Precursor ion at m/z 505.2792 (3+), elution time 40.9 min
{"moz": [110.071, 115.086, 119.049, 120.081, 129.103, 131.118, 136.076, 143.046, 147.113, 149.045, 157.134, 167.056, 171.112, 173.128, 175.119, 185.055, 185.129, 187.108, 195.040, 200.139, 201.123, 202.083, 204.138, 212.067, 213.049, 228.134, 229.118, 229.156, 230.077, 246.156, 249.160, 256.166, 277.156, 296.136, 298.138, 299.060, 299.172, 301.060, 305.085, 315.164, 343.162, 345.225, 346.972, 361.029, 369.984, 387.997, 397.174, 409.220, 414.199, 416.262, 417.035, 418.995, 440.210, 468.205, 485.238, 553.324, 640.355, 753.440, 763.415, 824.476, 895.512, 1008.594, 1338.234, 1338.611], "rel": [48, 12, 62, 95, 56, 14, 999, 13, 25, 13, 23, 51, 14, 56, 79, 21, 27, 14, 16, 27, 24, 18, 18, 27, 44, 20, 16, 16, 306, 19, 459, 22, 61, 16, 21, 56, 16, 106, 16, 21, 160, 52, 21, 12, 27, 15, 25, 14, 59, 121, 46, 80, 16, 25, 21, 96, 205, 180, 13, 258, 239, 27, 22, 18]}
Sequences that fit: {"YIDNLAALSHAVAR": 0.99}
Modifications: none
Elemental formula: C67H108N20O20
Calculated mass: 1512.8049 Da
Cleavages seen: 11 of 13
Source protein: nitric oxide dioxygenase (SMACR_05696, A0A8S8ZP45)
Residues: 68-81
Neutral mass: 1512.816 Da
Termini: one end was not made by the enzyme
Fragment annotation:
- 136.076: immonium Y
- 249.160: a2
- 230.077: internal DN
- 824.476: y8
- 895.512: y9
- 640.355: y6
- 753.440: y7
- 343.162: internal IDN
- 416.262: y4
- 553.324: y5
- 175.119: y1
- 277.156: b2
- 414.199: internal DNLA
- 173.128: internal LS-28
- 345.225: y3
- 110.071: immonium H
- 1008.594: y10
- 200.139: internal NL-28
- 185.129: internal LA
- 201.123: internal LS
- 157.134: internal LA-28
- 256.166: internal LAA
- 228.134: internal NL
- 246.156: y2
- 202.083: internal DN-28
- 229.118: internal ID
- 299.172: internal NLA
- 296.136: internal SHA
- 171.112: internal AV
- 409.220: internal ALSH

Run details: In terms of species, the sample is from Sordaria macrospora. Cleavage enzyme: trypsin. The peptide ions were fragmented by HCD; the mass spectrometer was Q Exactive HF.